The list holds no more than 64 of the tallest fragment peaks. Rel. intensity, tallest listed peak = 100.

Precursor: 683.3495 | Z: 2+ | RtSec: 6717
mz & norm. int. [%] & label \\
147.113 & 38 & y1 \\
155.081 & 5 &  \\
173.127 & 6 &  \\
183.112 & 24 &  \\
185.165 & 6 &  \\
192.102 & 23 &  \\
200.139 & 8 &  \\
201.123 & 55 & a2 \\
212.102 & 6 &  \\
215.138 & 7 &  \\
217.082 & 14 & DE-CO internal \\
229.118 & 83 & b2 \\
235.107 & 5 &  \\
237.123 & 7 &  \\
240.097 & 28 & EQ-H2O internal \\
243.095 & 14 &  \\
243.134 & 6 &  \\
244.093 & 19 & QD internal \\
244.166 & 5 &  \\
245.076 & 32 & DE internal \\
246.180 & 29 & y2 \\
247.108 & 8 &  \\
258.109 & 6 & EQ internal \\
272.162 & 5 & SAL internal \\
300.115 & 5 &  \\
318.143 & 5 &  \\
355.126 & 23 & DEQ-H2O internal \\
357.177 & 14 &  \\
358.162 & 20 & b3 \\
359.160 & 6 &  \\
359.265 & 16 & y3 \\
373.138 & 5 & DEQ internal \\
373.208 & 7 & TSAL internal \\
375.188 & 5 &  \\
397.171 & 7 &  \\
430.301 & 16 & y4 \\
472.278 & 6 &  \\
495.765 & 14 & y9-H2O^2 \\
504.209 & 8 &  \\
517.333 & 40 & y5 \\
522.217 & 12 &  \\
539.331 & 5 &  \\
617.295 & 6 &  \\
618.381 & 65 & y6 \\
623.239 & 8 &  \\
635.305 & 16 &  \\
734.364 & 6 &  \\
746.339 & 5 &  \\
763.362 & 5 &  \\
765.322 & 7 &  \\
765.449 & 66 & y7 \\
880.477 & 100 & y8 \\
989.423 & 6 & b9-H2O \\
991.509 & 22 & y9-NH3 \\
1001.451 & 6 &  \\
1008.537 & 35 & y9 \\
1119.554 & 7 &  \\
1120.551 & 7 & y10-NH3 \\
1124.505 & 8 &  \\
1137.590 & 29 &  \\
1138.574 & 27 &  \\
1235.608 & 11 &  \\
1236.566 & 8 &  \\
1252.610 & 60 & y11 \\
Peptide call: IDEQDFTSALVK
Chance of being right: 99%
Modified residues: none; Chemical formula: C60H96N14O22; Error: +1.5 ppm; Explained intensity: 70%; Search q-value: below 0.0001; Taxon: Bdellovibrio bacteriovorus

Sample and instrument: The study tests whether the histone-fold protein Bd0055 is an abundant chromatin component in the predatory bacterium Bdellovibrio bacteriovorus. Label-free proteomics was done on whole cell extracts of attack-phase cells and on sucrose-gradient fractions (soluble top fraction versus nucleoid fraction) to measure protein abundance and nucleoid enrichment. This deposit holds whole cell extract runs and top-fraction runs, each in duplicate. Recorded for this sample: organism: Bdellovibrio bacteriovorus; material: cells; extract: whole cell extract; method: Q Exactive, HCD, 120 min gradient. Protease: trypsin. Fragmentation used: HCD.